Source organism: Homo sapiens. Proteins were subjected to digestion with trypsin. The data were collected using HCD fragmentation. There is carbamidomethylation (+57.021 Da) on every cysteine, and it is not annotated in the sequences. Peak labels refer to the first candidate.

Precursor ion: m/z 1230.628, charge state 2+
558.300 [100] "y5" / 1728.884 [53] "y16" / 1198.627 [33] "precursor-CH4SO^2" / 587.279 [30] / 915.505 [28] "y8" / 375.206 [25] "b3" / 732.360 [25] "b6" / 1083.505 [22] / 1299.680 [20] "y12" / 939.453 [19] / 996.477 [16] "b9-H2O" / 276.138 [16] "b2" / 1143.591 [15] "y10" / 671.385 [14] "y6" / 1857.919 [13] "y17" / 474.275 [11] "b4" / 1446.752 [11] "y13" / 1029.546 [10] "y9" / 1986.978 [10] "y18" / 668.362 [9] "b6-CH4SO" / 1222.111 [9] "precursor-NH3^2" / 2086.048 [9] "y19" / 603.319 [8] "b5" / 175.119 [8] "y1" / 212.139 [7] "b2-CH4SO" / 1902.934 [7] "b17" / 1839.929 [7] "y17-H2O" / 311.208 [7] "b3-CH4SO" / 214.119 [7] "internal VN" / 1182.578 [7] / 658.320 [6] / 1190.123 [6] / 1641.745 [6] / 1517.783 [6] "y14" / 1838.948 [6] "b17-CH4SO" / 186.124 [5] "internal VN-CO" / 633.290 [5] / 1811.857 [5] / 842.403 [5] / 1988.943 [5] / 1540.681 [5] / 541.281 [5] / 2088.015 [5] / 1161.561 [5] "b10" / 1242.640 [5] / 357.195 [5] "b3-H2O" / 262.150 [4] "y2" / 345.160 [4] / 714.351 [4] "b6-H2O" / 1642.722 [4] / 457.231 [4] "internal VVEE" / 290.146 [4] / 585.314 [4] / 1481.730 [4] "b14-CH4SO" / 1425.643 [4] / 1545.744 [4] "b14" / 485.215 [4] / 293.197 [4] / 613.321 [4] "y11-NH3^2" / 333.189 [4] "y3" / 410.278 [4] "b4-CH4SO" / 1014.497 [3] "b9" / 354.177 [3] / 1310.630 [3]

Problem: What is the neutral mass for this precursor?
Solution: Applying (m/z − 1.00728) × 2 yields 2459.241 Da.

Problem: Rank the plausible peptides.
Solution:
* M[+15.9949]KVVEEPNAFGVNNPFLPQASR | 99%

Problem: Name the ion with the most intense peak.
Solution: m/z 558.300 is labelled y5, which refers to the last 5 residues (PQASR), charge 1+.

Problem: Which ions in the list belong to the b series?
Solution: b2, b3, b4, b5, b6, b9, b10, b14 and b17.

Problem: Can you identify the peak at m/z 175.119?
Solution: m/z 175.119 is identified as y1, representing the last residue (R), charge 1+.